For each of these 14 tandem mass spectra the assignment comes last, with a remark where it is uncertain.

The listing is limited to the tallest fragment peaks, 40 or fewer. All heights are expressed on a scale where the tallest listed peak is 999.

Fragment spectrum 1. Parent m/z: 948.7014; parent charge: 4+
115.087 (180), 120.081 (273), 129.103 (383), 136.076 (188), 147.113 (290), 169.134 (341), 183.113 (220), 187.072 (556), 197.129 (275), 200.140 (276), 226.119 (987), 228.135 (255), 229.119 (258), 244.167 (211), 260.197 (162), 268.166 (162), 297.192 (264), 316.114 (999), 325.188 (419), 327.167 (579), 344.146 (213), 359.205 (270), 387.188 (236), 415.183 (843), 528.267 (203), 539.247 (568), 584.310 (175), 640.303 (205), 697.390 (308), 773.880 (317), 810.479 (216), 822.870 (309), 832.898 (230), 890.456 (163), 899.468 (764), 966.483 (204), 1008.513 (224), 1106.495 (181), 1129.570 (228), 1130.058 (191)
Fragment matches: no ion series assigned
Putative IDs: none found

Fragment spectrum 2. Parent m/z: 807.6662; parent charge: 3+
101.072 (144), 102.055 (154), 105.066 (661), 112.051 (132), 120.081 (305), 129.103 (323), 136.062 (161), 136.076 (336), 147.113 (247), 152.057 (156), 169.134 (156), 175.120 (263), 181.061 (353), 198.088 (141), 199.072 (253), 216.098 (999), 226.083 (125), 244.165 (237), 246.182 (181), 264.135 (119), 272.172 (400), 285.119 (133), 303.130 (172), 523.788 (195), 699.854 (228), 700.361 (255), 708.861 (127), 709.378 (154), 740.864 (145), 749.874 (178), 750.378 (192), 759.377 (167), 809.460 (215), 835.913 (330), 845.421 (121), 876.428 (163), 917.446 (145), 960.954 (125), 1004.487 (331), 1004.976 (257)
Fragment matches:
- b2, 216.10
- y2, 272.17
- imm Y, 136.08
- imm F, 120.08
- y1, 175.12
- b2-NH3, 199.07
- y6, 809.46
- y9-H3PO4 2+, 523.79
- b3, 303.13
- imm E, 102.06
- imm Q, 101.07
- b2-H2O, 198.09
- b3-H2O, 285.12
- y13-H3PO4 2+, 708.86
Putative IDs:
  SQSSY(ph)GGGTPGSEPAS(ph)PHFRPR isolated at M+2 (35%)
  SQSSYGGGT(ph)PGSEPAS(ph)PHFRPR isolated at M+2 (15%)
  SQSS(ph)YGGGTPGSEPAS(ph)PHFRPR isolated at M+2 (10%)
  SQS(ph)SYGGGTPGSEPAS(ph)PHFRPR isolated at M+2 (10%)

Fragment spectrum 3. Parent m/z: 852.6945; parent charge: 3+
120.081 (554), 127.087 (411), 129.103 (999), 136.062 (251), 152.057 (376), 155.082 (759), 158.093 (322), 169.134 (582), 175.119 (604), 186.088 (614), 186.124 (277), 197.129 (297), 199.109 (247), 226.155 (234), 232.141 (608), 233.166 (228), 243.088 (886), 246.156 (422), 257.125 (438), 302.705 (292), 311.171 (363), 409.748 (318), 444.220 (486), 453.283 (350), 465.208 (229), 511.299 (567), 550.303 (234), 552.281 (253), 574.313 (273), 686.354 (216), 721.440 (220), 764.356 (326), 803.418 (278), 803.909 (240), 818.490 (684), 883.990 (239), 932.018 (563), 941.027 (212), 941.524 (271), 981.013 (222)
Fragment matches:
- y1, 175.12
- b5-H3PO4, 511.30
- imm F, 120.08
- y6, 764.36
- y1-NH3, 158.09
- y4, 552.28
Putative IDs:
  RAS(ph)TIQS(ph)PVKDTSEMPDTFER isolated at M+1 (20%)
  RAST(ph)IQ(deam)S(ph)PVKDTSEMPDTFER (15%)
  RAST(ph)IQS(ph)PVKDTSEMPDTFER isolated at M+1 (10%)

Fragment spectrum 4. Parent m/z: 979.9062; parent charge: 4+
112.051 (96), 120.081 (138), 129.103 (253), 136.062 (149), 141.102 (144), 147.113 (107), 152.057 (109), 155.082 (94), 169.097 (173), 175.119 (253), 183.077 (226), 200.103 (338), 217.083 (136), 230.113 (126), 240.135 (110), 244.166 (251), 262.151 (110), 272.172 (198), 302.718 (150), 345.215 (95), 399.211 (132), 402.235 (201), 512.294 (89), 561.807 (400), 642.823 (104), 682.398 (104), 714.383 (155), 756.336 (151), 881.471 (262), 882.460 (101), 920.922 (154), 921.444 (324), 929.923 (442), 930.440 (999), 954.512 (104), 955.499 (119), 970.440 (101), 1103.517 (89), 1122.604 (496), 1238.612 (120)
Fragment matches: no ion series assigned
Putative IDs: none found

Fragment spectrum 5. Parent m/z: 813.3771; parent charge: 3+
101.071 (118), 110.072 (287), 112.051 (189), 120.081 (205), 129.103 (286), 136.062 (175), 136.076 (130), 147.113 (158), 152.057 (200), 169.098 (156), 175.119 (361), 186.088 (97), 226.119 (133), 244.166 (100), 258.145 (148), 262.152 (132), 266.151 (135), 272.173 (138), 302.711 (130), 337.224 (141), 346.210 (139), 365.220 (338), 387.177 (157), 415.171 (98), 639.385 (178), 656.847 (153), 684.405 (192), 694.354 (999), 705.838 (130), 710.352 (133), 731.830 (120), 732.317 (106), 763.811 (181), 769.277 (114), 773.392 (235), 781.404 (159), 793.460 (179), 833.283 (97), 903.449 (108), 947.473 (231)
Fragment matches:
- imm H, 110.07
- y1-H2O, 129.10
- y8, 793.46
- y6, 639.39
- y1, 147.11
- a3, 258.15
- y3, 346.21
- imm Q, 101.07
Putative IDs:
  DGLGPEQHVNGTGQSS(ph)PGPPVAQK isolated at M+1 (45%)
  DGLGPEQHVNGTGQS(ph)SPGPPVAQK isolated at M+1 (10%)

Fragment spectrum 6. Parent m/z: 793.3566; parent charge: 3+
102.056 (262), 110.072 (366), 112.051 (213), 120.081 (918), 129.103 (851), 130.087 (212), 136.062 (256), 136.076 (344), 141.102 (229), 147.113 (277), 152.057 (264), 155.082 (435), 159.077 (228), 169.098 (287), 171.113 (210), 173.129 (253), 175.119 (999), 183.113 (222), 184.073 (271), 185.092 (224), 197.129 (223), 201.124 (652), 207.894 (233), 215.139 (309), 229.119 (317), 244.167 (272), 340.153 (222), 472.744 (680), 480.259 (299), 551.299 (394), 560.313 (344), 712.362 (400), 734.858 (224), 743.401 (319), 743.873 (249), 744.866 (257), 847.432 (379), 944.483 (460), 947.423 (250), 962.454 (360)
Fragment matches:
- y1, 175.12
- a2, 201.12
- y5, 551.30
- imm Y, 136.08
- b2, 229.12
- y4, 480.26
- a1, 102.06
Putative IDs:
  EVLTSIEQNST(ph)EDADLAAAYR isolated at M+2 (10%)
  EVLTS(ph)IEQNSTEDADLAAAYR isolated at M+2 (10%)
  EVLTSIEQNS(ph)TEDADLAAAYR isolated at M+2 (5%)
  EVLT(ph)SIEQNSTEDADLAAAYR isolated at M+2 (5%)

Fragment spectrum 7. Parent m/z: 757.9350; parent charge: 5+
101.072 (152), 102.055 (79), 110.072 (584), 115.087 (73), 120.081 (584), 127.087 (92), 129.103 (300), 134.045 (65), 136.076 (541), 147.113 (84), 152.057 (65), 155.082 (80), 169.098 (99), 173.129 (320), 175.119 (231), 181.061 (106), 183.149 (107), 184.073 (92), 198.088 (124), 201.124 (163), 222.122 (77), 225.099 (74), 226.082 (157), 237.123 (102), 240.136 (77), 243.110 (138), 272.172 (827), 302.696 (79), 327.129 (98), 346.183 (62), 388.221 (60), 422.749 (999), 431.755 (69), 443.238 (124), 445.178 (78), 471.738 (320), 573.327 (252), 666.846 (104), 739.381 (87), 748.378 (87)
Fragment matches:
- y7-H3PO4 2+, 422.75
- y2, 272.17
- imm H, 110.07
- imm Y, 136.08
- y7 2+, 471.74
- y1, 175.12
- b2-NH3, 226.08
- a1, 101.07
- b2, 243.11
- y13-H3PO4 2+, 666.85
- b3-NH3, 327.13
- y14-H3PO4 2+, 748.38
- b2-H2O, 225.10
Putative IDs:
  QNTYNQNAYHQNAYTQNHYASGSADPHRLS(ph)PR isolated at M+2 (45%)

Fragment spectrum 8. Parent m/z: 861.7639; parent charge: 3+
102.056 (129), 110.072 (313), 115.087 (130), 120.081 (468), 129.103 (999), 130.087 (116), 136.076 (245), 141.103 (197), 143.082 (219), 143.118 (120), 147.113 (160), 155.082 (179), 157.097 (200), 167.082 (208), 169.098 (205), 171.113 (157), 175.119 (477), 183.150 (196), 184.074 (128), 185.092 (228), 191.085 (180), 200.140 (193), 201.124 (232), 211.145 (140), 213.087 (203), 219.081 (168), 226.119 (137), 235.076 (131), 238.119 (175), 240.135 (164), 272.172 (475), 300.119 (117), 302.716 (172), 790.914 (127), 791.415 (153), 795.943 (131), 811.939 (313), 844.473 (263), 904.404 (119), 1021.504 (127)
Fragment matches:
- a2, 129.10
- y1, 175.12
- y18 2+, 844.47
- b2, 157.10
- y17 2+, 795.94
- imm E, 102.06
Putative IDs:
  GVEMNAIT(ph)PPPPSSALSPLGAAGGRR (25%)

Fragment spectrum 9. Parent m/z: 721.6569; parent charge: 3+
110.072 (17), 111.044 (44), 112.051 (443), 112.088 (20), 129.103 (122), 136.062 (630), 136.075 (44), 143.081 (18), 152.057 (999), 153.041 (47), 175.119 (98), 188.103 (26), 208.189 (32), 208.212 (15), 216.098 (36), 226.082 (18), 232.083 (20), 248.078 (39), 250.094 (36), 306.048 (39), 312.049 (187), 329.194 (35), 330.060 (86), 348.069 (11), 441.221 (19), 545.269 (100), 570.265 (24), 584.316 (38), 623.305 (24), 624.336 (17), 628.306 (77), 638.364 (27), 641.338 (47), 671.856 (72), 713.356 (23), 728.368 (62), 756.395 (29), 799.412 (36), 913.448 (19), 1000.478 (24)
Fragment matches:
- y1, 175.12
- y8, 728.37
- y7, 641.34
- imm Y, 136.08
- y6, 584.32
- y9, 799.41
- y3, 329.19
- y11, 1000.48
- b5-H3PO4, 570.27
- imm R-NH3, 112.09
- b4-H3PO4, 441.22
- y10, 913.45
Putative IDs:
  RTNS(ph)EKTTYSNASGPGTPGR isolated at M+2 (45%)
  RT(ph)NSEKTTYSNASGPGTPGR isolated at M+2 (20%)
  RTNSEKTTY(ph)SNASGPGTPGR isolated at M+2 (10%)

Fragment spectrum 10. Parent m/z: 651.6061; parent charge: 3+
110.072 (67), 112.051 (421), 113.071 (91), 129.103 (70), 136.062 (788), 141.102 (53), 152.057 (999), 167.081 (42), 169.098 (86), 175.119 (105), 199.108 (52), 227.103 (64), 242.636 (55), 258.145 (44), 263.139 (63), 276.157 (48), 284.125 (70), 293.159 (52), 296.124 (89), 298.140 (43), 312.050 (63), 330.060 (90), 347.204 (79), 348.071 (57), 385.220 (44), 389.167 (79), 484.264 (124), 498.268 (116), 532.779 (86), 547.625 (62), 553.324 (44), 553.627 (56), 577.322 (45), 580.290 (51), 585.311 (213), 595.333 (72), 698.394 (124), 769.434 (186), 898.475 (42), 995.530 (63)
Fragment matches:
- y5, 585.31
- y7, 769.43
- y6, 698.39
- y4, 484.26
- y9 2+, 498.27
- y1, 175.12
- y10-H3PO4 2+, 532.78
- y3, 347.20
- imm H, 110.07
- y9, 995.53
- y4 2+, 242.64
- y5 2+, 293.16
- y7 2+, 385.22
- PEA internal, 298.14
- y8, 898.48
Putative IDs:
  AS(ph)TRS(ph)KS(ph)PEALTHATR (40%)
  AST(ph)RS(ph)KS(ph)PEALTHATR (25%)
  AS(ph)T(ph)RSKS(ph)PEALTHATR (25%)

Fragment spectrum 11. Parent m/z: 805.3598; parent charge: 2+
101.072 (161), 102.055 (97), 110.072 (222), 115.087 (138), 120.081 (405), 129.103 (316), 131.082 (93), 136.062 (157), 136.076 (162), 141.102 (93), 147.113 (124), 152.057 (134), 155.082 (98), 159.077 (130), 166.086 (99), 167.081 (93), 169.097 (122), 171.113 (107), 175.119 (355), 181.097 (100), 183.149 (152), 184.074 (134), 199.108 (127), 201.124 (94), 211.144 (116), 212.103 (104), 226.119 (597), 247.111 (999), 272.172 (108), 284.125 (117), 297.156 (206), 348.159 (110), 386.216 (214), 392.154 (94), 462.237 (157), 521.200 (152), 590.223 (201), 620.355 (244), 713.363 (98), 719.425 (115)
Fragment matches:
- imm F, 120.08
- y1, 175.12
- y5, 620.36
- imm Q, 101.07
- b2, 159.08
- y6, 719.43
- a2, 131.08
Putative IDs:
  SANTS(ph)SFDVGLFQR isolated at M+1 (20%)
  SANTSS(ph)FDVGLFQR isolated at M+1 (20%)
  SANT(ph)SSFDVGLFQR isolated at M+1 (10%)

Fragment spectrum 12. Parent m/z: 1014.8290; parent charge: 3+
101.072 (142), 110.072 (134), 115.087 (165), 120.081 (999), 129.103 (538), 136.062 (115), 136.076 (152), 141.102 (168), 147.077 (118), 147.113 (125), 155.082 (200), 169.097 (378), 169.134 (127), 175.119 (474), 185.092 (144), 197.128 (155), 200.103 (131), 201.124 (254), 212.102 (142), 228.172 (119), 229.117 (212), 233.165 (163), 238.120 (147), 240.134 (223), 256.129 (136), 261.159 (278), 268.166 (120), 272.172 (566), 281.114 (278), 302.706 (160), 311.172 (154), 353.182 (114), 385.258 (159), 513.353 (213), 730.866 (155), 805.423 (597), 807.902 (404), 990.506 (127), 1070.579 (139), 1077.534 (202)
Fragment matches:
- imm F, 120.08
- y7, 805.42
- y2, 272.17
- y1, 175.12
- y16 2+, 807.90
- b2, 261.16
- y10, 1077.53
- PG internal, 155.08
- a2, 233.17
- y14 2+, 730.87
- VP internal, 197.13
- y5 2+, 311.17
- imm Y, 136.08
- PGT-H2O internal, 238.12
- PS internal, 185.09
- imm Q, 101.07
- PGG internal, 212.10
- PGT internal, 256.13
- y9, 990.51
- VP-CO internal, 169.13
- VK internal, 228.17
Putative IDs:
  LFVKPGGLTSS(ph)PYPGPGTQSGQPSSYVPR isolated at M+1 (45%)
  LFVKPGGLTSSPY(ph)PGPGTQSGQPSSYVPR isolated at M+1 (15%)
  LFVKPGGLTS(ph)SPYPGPGTQSGQPSSYVPR isolated at M+1 (15%)
  LFVKPGGLT(ph)SSPYPGPGTQSGQPSSYVPR isolated at M+1 (10%)

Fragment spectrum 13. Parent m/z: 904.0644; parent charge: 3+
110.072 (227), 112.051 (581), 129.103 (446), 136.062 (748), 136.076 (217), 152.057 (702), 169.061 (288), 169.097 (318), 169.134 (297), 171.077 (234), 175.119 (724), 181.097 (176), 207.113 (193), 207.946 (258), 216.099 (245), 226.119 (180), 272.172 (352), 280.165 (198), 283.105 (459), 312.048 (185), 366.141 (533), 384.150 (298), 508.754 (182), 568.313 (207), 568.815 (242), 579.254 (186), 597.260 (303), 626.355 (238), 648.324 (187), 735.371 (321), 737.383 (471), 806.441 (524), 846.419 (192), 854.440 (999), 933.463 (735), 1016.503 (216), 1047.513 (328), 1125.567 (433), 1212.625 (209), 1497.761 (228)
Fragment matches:
- y9, 933.46
- y1, 175.12
- b3-H2O, 283.11
- y21-H3PO4 2+, 1047.51
- y7, 735.37
- PSSTSH internal, 597.26
- b4-H2O, 384.15
- b2-H2O, 169.06
- y15-H3PO4, 1497.76
- imm H, 110.07
- y10-H3PO4, 1016.50
- y12-H3PO4, 1212.63
- y6, 648.32
- y10-H3PO4 2+, 508.75
Putative IDs:
  EGNTDPSSTSHPTSPVT(ph)PTSASSLDR isolated at M+2 (90%)
Explained intensity: 33%

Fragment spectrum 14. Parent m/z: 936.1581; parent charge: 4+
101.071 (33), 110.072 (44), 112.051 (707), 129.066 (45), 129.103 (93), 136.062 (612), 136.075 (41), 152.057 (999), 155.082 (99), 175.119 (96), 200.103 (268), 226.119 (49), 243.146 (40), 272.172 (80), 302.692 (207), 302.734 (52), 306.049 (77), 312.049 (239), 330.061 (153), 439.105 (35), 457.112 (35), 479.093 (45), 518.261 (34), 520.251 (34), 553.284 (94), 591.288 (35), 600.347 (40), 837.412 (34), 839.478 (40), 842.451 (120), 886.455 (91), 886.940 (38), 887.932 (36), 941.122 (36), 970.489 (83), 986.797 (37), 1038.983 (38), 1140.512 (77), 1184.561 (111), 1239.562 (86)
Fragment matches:
- b3, 200.10
- y9, 842.45
- y25 2+, 1184.56
- y1, 175.12
- b2, 129.07
- imm H, 110.07
- imm Y, 136.08
- y4-H2O 2+, 243.15
- y5, 600.35
- y22 2+, 1038.98
- y27 3+, 837.41
- a2, 101.07
Putative IDs:
  GAAASS(ph)AASS(ph)PVNAAPGHHGGGGYQAGGQHQGGGAPQSLR isolated at M+1 (20%)
  GAAAS(ph)SAASS(ph)PVNAAPGHHGGGGYQAGGQHQGGGAPQSLR isolated at M+1 (15%)
  GAAASSAAS(ph)S(ph)PVNAAPGHHGGGGYQAGGQHQGGGAPQSLR isolated at M+1 (10%)

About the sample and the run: Sample from Neurospora crassa. Cleavage enzyme: trypsin. MS used: Q Exactive.